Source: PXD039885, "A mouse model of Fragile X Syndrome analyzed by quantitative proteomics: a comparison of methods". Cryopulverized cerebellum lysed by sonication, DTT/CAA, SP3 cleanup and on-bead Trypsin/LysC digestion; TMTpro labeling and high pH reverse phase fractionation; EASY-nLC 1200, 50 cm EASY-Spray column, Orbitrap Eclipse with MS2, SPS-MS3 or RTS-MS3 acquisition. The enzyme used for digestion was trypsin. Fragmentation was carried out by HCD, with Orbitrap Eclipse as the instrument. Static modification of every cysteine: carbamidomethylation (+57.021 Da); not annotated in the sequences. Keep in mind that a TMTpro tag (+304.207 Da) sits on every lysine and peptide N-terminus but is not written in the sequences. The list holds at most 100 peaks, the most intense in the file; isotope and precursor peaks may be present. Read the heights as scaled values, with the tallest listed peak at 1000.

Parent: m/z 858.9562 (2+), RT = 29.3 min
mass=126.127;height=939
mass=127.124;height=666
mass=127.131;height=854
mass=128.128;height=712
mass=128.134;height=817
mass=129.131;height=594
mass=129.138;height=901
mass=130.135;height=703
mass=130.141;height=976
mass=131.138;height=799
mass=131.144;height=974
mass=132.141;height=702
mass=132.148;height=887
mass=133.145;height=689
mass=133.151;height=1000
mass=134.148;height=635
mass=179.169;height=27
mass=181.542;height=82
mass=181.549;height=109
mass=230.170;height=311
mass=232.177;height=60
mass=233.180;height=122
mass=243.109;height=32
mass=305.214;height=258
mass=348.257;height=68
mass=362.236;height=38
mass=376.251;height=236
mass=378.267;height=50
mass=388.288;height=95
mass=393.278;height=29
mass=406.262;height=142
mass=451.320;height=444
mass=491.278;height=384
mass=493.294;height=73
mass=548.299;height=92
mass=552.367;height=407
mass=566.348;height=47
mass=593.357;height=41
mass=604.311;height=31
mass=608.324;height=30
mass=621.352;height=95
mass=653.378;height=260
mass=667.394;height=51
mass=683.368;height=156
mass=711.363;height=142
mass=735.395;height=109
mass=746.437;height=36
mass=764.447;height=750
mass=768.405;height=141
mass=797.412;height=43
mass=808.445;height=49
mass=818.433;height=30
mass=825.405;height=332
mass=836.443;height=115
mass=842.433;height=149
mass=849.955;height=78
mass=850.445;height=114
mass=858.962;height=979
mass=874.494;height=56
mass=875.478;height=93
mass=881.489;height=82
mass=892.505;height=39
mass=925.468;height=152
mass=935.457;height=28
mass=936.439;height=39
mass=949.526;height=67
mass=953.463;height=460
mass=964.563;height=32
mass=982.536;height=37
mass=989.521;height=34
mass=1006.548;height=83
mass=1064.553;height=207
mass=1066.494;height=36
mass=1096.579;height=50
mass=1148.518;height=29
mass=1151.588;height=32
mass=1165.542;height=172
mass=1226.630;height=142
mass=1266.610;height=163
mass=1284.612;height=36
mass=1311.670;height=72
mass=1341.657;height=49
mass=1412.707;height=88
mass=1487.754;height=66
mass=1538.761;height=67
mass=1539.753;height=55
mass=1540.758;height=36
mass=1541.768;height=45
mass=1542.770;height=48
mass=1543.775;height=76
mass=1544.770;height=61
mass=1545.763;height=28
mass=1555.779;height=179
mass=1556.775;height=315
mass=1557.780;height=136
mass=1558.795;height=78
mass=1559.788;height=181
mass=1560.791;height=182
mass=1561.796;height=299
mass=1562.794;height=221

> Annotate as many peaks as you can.
y(1) = 451.320, y(2) = 552.367, y(3) = 667.394, y(4) = 764.447, y(5) = 892.505, y(6) = 1006.548, y(8) = 1226.630, y(9) = 1341.657, b(1) = 376.251, b(2) = 491.278, b(3) = 548.299, b(4) = 711.363, b(5) = 825.405, b(6) = 953.463, b(8) = 1165.542, y(4)-H2O = 746.437, y(5)-H2O = 874.494, y(5)-NH3 = 875.478, y(6)-NH3 = 989.521, b(6)-H2O = 935.457, b(6)-NH3 = 936.439, b(8)-NH3 = 1148.518, a(1) = 348.257, a(4) = 683.368, a(5) = 797.412, a(6) = 925.468, parent-H2O 2+ = 849.955, parent-NH3 2+ = 850.445, int. NQ = 243.109, tag ion = 305.214, reporter = 126.127, reporter = 127.124, reporter = 127.131, reporter = 128.128, reporter = 128.134, reporter = 129.131, reporter = 129.138, reporter = 130.135, reporter = 130.141, reporter = 131.138, reporter = 131.144, reporter = 132.141, reporter = 132.148, reporter = 133.145, reporter = 133.151, reporter = 134.148

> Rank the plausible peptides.
ADGYNQPDTK
Assignment confidence: very strong, 99%
Lower-ranked matches: none in contention

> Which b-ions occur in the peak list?
b1, b2, b3, b4, b5, b6 and b8.

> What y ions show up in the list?
y1, y2, y3, y4, y5, y6, y8 and y9.

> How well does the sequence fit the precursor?
Theoretical m/z = 858.9561, thus error = +0.2 ppm.